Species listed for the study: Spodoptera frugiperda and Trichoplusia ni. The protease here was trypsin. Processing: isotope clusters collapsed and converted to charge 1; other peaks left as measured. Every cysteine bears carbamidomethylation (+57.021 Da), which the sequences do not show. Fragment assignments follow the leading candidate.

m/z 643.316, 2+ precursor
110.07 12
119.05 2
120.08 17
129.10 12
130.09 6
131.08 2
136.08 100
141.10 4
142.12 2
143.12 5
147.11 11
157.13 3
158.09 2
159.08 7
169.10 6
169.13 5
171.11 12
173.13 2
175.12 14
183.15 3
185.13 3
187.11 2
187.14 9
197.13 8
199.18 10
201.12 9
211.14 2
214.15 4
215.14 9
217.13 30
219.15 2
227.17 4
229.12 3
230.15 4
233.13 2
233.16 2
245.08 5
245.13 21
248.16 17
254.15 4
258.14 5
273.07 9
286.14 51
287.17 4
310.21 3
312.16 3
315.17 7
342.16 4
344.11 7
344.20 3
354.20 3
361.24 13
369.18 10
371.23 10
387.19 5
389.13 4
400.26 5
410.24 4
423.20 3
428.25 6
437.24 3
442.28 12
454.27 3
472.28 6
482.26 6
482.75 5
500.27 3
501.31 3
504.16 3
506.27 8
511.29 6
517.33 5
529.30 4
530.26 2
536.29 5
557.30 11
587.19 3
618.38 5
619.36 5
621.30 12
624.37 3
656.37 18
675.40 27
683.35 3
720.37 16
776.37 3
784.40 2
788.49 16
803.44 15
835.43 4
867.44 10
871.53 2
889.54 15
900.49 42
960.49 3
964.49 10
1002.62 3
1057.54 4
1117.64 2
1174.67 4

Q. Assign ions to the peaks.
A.
175.12  y_1 +R
506.27  y_4 +AIM[Oxidation]
621.30  y_5 +D
720.37  y_6 +V
867.44  y_7 +F
482.75  y_8++ +P
159.08  b_2 +TG
158.09  y_1-NH3
442.28  y_4-CH4SO
557.30  y_5-CH4SO
656.37  y_6-CH4SO
803.44  y_7-CH4SO
900.49  y_8-CH4SO
131.08  a_2
286.14  int(VDA)
344.20  int(PFV)
530.26  int(PFVDA)
120.08  imm. F
136.08  imm. Y

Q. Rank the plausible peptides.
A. TGYPFVDAIM[Oxidation]R
Reliability: 0.99
Other possibilities: none close